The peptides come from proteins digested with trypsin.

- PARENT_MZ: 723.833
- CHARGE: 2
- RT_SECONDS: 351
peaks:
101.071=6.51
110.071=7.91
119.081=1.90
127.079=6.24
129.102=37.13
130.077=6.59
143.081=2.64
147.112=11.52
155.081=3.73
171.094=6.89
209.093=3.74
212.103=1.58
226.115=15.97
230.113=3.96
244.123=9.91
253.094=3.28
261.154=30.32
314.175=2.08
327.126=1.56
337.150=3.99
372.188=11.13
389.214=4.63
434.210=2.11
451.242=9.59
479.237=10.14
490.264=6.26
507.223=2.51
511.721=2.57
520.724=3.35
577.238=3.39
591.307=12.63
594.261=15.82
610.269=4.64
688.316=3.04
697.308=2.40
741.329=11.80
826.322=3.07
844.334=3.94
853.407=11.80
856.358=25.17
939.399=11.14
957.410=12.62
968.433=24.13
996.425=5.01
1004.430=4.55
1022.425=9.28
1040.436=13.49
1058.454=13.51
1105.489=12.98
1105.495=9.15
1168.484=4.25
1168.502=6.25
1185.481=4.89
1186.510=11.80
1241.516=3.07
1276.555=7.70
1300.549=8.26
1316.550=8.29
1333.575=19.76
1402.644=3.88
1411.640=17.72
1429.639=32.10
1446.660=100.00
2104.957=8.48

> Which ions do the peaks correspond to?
{"y1 +K": 147.112, "y2 +N": 261.154, "y3 +Q": 389.214, "y4 +T": 490.264, "y5 +T": 591.307, "y7 +FD": 853.407, "y8 +D": 968.433, "y9 +H": 1105.489, "y10++ +N": 610.269, "y11 +G": 1276.555, "y12 +G": 1333.575, "b5": 479.237, "b6 +D": 594.261, "b7 +F": 741.329, "b8 +D": 856.358, "b9 +T": 957.410, "b10 +T": 1058.454, "b11 +Q": 1186.510, "b12 +N": 1300.549, "y1-H2O": 129.102, "y3-NH3": 372.188, "y6-H2O": 688.316, "y12-NH3": 1316.550, "b6-NH3": 577.238, "b9-H2O": 939.399, "b10-H2O": 1040.436, "b10-H2O++": 520.724, "b11-H2O": 1168.502, "a5": 451.242, "p": 1446.660, "int TQ-H2O": 212.103, "int TQ": 230.113, "int HD": 253.094, "imm. Q": 101.071, "imm. H": 110.071}

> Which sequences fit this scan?
LGGNHDFDTTQNK
Match probability: 0.99
Competing matches: none

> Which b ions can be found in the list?
b5, b6, b7, b8, b9, b10, b11 and b12.

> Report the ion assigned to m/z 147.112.
Identity of m/z 147.112: y1 - the last residue (K), charge 1+.